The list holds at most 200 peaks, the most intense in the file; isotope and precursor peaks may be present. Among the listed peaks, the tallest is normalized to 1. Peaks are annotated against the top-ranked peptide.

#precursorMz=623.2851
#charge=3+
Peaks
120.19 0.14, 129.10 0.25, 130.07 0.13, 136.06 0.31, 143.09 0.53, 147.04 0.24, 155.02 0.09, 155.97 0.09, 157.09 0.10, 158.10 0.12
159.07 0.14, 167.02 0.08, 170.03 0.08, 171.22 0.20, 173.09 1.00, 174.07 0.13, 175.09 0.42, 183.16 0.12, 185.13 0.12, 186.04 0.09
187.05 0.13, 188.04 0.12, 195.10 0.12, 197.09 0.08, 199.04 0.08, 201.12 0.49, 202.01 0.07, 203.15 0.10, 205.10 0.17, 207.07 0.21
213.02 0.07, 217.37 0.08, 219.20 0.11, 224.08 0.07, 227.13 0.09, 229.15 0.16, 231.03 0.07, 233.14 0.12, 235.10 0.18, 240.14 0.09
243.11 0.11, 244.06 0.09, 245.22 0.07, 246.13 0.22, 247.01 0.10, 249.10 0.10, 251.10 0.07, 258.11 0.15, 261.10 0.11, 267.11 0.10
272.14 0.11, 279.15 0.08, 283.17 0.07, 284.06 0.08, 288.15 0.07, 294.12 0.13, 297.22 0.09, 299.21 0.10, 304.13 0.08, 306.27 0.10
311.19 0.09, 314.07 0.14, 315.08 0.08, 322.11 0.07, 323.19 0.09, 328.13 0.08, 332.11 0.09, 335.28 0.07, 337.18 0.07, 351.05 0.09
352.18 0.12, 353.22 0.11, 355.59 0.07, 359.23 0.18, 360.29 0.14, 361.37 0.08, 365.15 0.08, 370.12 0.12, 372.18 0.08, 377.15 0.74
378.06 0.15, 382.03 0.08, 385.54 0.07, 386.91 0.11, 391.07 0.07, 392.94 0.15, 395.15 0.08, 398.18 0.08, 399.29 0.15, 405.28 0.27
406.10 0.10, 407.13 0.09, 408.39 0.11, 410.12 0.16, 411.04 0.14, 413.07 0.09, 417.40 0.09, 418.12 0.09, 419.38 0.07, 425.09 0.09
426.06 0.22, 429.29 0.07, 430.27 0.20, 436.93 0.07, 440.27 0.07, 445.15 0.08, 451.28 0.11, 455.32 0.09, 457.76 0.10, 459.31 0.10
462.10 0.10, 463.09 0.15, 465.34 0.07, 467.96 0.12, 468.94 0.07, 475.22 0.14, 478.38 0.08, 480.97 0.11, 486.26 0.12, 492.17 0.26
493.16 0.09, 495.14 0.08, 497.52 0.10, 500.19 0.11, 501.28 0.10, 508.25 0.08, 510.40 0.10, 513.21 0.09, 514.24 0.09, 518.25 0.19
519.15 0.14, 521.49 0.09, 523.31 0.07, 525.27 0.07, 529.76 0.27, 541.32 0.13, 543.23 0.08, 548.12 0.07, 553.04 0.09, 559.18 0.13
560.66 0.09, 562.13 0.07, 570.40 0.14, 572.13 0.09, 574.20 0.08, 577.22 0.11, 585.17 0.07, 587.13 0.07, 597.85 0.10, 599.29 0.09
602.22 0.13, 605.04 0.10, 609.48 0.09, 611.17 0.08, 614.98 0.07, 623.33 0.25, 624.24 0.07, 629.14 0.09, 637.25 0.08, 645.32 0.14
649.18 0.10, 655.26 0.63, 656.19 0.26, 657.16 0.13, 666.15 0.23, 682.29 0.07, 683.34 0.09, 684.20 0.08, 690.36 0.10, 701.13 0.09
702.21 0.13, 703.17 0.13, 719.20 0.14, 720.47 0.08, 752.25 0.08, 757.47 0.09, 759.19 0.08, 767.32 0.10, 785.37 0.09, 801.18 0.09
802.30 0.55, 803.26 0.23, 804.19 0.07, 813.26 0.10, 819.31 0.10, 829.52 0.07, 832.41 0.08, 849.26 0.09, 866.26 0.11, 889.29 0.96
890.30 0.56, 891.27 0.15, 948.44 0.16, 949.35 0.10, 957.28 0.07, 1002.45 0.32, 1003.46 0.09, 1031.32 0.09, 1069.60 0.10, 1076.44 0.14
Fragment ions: y1 175.09 | y2 246.13 | y3 377.15 | y4 492.17 | y5 655.26 | y5^2+ 328.13 | y6 802.30 | y7 889.29 | y7^2+ 445.15 | y8 1002.45 | b2 201.12 | b3 258.11 | b5 518.25 | b8 866.26 | y1-H2O 157.09 | y5-H2O 637.25 | b3-H2O 240.14 | b5-H2O 500.19 | a2 173.09 | Imm-Y 136.06 | y3 isotope 378.06 | y4 isotope 493.16 | y5 isotope 656.19 | y6 isotope 803.26 | y7 isotope 890.30 | y8 isotope 1003.46
Peptide call: TVGM(ox)LSNM(ox)ISFYDMAR (99%)
Formula: C79H126N20O26S3
Monoisotopic mass: 1866.8314 Da
Precursor mass error: +1.1 ppm
Source protein: V-type proton ATPase catalytic subunit A (Atp6v1a, P50516)
Taxon: Mus musculus
Precursor neutral mass: 1866.833 Da
Order not fixed by the main ion series: T1-V2, M4-L5, S6-M8

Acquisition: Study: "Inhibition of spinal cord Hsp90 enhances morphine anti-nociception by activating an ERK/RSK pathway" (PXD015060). Biological source: Mus musculus. Experimental condition: material: spinal cord lysate; extract: SDS-PAGE gel slice, in-gel trypsin digest. Measurements were performed with Orbitrap Fusion Lumos as the instrument. Fragment m/z values are accurate only to about 0.5.